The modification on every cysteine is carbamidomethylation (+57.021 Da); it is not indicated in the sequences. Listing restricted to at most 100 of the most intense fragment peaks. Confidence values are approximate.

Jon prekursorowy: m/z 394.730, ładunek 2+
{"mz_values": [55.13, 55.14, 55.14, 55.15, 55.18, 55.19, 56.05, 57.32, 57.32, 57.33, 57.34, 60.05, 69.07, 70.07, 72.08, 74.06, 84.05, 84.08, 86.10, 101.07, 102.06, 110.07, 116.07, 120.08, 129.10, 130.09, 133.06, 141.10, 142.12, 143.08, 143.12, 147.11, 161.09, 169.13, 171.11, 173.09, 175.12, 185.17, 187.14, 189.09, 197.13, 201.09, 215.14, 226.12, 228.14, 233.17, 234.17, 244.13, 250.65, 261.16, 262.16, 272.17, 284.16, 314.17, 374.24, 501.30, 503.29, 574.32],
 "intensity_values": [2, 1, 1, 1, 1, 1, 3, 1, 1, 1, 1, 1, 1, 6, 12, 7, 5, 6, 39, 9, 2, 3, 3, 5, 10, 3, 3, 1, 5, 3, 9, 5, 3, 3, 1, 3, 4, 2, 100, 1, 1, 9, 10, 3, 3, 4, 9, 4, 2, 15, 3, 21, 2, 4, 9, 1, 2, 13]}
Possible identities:
* TIAELNK 85%
Formula: C34H61N9O12; Theoretical neutral mass: 787.4440 Da; Explained intensity: 65%; Bond coverage: 5 of 6; Measured neutral mass: 787.445 Da; Residues the ladder does not order: T1-I2
What each peak is: 74.06 (a1); 84.05 (E-H2O immonium); 84.08 (K-NH3 immonium); 86.10 (L/I immonium); 102.06 (E immonium); 129.10 (y1-H2O); 130.09 (y1-NH3); 147.11 (y1); 173.09 (int(AE-CO)); 187.14 (a2); 197.13 (b2-H2O); 201.09 (int(AE)); 215.14 (b2); 228.14 (int(LN)); 244.13 (y2-NH3); 261.16 (y2); 314.17 (int(IAE)); 374.24 (y3); 503.29 (y4); 574.32 (y5)

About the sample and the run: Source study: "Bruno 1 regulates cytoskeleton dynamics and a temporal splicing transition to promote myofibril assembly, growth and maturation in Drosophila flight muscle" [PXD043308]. Species sampled: Drosophila melanogaster. Experimental condition: material: flight muscle. Cleavage enzyme: trypsin. Spectra from Q Exactive HF, fragmentation method HCD.